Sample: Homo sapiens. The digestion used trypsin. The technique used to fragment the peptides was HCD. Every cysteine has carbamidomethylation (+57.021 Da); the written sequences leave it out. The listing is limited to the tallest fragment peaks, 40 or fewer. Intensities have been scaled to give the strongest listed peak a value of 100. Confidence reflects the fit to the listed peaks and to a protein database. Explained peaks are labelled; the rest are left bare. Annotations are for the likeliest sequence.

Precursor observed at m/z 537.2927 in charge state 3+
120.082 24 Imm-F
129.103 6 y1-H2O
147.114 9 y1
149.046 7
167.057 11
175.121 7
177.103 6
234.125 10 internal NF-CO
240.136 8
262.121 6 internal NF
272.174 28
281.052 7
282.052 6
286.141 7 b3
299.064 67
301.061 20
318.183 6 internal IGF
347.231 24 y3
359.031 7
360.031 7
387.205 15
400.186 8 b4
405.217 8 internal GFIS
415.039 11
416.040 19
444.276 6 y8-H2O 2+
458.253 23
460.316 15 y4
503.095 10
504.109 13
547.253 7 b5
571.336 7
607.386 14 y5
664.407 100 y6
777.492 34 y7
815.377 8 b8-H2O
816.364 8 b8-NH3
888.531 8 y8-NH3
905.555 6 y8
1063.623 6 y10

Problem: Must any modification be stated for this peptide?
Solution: No reportable modification.

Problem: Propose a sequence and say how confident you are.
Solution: DGLNFGTQIGFISIK
Estimated confidence: 0.99

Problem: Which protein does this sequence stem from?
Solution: Purine nucleoside phosphorylase LACC1 (LACC1, Q8IV20), residues 415 to 429.

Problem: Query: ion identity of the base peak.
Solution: The signal at m/z 664.407 corresponds to y6, namely the last 6 residues (GFISIK), charge 1+.

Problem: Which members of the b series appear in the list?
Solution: b3, b4 and b5.

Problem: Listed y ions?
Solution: y1, y3, y4, y5, y6, y7, y8 and y10.